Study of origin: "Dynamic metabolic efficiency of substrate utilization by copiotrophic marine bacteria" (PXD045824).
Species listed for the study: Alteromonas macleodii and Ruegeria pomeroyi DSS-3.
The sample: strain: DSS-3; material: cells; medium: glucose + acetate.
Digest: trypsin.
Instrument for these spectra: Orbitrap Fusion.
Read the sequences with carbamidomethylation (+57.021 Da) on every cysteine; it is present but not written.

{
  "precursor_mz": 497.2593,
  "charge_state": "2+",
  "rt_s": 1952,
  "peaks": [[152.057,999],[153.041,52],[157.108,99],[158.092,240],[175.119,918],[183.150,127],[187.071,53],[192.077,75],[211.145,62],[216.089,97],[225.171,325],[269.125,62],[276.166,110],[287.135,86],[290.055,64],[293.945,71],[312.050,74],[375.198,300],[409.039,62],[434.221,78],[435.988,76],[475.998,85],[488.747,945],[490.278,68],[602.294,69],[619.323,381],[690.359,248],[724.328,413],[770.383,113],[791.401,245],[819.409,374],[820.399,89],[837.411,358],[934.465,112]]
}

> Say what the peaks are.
[(175.119, "y1"), (375.198, "y3"), (724.328, "y6"), (837.411, "y7"), (490.278, "b4"), (619.323, "b5"), (690.359, "b6"), (819.409, "b7"), (157.108, "y1-H2O"), (158.092, "y1-NH3"), (287.135, "y2-NH3"), (602.294, "b5-NH3"), (791.401, "a7"), (488.747, "p-NH3++"), (187.071, "int. GE")]

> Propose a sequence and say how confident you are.
RIYGEAER (prob. 0.99)